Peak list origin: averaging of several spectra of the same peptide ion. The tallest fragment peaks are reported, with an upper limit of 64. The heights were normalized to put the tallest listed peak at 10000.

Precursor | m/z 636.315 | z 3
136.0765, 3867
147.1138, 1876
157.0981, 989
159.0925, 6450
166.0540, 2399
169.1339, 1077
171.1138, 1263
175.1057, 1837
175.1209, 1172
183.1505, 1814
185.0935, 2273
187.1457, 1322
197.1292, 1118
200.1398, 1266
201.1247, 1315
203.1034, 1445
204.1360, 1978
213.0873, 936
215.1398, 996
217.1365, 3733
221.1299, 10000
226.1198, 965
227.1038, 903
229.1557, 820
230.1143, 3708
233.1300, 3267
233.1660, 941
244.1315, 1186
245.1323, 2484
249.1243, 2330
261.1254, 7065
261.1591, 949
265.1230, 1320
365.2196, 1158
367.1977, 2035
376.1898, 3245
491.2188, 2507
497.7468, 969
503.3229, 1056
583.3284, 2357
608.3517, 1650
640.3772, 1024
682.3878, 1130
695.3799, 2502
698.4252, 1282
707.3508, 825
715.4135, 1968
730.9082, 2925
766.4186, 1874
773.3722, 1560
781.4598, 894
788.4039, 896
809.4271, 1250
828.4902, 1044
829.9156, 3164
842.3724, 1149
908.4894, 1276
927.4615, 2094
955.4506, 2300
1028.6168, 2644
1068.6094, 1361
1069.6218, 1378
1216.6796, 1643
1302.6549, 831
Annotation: 221.1299 a2; 159.0925 Imm-W; 136.0765 Imm-Y; 829.9156 y16^2; 695.3799 y7; 249.1243 b2; 955.4506 b9; 927.4615 a9; 367.1977 y3; 204.1360 y2; 147.1138 y1; 766.4186 y8; 608.3517 y6; 773.3722 y15^2; 842.3724 b8
Hits: {"TFLDQTGGLWASGALYGK, carrying a sodium ion in place of a proton (+21.982 Da) at an undetermined site": "high"}
Protein match: NAD(P)H dehydrogenase (quinone) (wrbA, P0A8G6); Location: 89-106

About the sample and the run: The sample material stems from Escherichia coli. Fragmented using HCD.